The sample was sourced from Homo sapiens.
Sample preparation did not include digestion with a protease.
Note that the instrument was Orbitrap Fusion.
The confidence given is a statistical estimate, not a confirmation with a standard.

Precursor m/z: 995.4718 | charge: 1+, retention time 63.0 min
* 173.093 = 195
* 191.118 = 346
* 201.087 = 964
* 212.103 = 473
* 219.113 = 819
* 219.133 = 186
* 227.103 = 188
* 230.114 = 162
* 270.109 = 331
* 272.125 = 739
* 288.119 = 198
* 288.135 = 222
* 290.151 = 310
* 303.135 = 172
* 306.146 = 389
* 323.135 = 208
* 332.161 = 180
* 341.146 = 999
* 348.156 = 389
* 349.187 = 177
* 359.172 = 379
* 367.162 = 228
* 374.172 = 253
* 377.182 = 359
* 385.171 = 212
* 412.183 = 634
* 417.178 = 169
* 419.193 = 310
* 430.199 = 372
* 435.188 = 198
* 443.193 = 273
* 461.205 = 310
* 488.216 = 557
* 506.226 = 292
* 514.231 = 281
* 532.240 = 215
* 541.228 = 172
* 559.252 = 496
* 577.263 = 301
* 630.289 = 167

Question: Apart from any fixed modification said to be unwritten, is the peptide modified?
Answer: No reportable modification.

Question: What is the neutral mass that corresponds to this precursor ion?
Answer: The neutral mass is 994.465 Da, from (m/z − 1.00728) × 1.

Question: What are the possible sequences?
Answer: AEASAFAESI (confidence 0.99)

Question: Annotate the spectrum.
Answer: y2 = 219.133; b2 = 201.087; b3 = 272.125; b5 = 430.199; b6 = 577.263; b5-H2O = 412.183; b6-H2O = 559.252; b7-H2O = 630.289; a2 = 173.093; int ASA-H2O = 212.103; int ASA = 230.114; int EAS-H2O = 270.109; int EAS = 288.119; int SAF-H2O = 288.135; int AFA = 290.151; int SAF = 306.146; int FAE = 348.156; int ASAF = 377.182; int AFAE = 419.193; int FAES = 435.188

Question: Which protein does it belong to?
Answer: Periplakin (PPL, O60437), residues 1366 to 1375.